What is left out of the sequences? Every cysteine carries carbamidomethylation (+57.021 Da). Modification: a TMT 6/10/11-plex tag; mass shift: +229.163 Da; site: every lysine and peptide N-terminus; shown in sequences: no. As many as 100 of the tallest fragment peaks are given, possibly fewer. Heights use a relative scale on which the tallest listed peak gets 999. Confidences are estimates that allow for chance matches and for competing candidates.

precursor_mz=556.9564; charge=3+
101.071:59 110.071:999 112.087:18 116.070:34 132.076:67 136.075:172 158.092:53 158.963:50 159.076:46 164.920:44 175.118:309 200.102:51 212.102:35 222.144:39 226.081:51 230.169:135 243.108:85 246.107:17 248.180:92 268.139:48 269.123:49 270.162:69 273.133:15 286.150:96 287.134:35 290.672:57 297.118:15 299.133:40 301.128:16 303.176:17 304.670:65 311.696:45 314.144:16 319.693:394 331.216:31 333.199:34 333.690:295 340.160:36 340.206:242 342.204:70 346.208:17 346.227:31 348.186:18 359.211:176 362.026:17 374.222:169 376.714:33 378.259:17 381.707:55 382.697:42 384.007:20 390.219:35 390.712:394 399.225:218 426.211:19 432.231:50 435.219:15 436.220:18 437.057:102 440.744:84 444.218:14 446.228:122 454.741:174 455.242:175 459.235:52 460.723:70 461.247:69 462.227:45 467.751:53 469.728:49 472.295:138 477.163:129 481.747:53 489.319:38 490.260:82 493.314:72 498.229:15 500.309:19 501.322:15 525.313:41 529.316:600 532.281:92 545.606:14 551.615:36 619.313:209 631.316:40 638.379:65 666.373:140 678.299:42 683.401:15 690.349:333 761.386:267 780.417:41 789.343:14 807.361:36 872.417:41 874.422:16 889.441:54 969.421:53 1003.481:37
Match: ELGHNQAASASAQR (99%)
Modifications: only the fixed ones | Elemental formula: C65[13C]4H114N23[15N]O24 | Calculated mass: 1667.8542 Da | Precursor mass error: -4.1 ppm | Intensity explained: 62% | Bonds covered: 12 of 13 | Protein: Nuclear mitotic apparatus protein 1 (Numa1, E9Q7G0) | Position in protein: 1173-1186 | Organism: Mus musculus | Stretches of unproven order: S11-A12
Matched peaks:
110.071  H immonium
529.316  b(3)
390.712  b(5)^2
690.349  y(7)
175.118  y(1)
333.690  b(4)^2
761.386  y(8)
619.313  y(6)
359.211  b(1)
455.242  b(6)^2+i
454.741  b(6)^2
666.373  b(4)
472.295  b(2)
230.169  whole tag
446.228  b(6)-NH3^2
286.150  y(2)-NH3
532.281  y(5)
243.108  int. NQ
490.260  b(7)^2
461.247  y(4)
638.379  a(4)
101.071  Q immonium
381.707  b(5)-H2O^2
889.441  y(9)
158.092  y(1)-NH3
481.747  b(7)-NH3^2
200.102  int. QA
269.123  int. SAQ-H2O
159.076  int. AS
780.417  b(5)
872.417  y(9)-NH3
1003.481  y(10)
287.134  int. SAQ
331.216  a(1)
436.220  y(9)-H2O^2
112.087  R-NH3 immonium
303.176  y(2)
246.107  int. SAS
314.144  int. NQA
501.322  a(3)
444.218  y(4)-NH3

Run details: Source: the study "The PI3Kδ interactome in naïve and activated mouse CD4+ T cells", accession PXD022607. Taxonomy: Mus musculus. Recorded for this sample: material: CD4+ T cell blasts; extract: streptavidin affinity purification; mixed: p110δ-AviTag vs control pull-down, unstimulated vs TCR-stimulated. Digestion protease: trypsin. Setup: Q Exactive Plus, HCD.